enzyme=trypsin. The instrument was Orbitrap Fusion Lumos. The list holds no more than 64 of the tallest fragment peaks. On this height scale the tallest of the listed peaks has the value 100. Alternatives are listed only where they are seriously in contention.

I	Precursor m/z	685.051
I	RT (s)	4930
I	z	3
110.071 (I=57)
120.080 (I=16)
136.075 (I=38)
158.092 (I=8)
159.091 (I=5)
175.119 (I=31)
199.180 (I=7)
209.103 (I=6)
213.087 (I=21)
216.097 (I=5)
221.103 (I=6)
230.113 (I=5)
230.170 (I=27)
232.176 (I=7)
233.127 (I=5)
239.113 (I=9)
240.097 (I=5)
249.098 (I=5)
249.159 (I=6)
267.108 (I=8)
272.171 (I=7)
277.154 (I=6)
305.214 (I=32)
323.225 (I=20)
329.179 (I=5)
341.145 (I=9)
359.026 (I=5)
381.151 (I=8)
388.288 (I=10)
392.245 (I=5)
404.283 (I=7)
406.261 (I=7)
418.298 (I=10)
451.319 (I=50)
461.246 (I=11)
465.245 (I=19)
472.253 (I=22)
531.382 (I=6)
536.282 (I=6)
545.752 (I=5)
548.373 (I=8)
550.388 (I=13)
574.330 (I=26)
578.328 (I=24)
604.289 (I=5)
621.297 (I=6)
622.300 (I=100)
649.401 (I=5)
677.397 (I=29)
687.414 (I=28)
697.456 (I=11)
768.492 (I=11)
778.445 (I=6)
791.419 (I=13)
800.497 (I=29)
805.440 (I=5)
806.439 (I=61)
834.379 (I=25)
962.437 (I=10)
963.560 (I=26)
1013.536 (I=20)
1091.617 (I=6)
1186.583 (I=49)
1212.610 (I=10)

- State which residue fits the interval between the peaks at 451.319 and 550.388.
  The gap comes to 99.069. The residue that fits is valine (V), residue mass 99.068.

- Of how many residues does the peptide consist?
  13 residues in total.

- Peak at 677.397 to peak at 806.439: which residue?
  Delta = 129.042; match: glutamate (E) (residue mass 129.043).

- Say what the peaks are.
  * 110.071 = imm H
* 120.080 = imm F
* 305.214 = intact tag
* 381.151 = int(HAGD)
* 451.319 = y1
* 465.245 = b1
* 472.253 = b5^2+
* 536.282 = b7^2+
* 550.388 = y2
* 578.328 = b2
* 649.401 = a3
* 677.397 = b3
* 697.456 = y3
* 768.492 = y4
* 778.445 = a4
* 806.439 = b4
* 1186.583 = b8

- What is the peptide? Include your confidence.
  #1 [TMTpro]-C[Carbamidomethyl]LVEHAGDVAFVK[TMTpro] (confidence 99%)

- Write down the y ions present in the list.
  y1, y2, y3 and y4.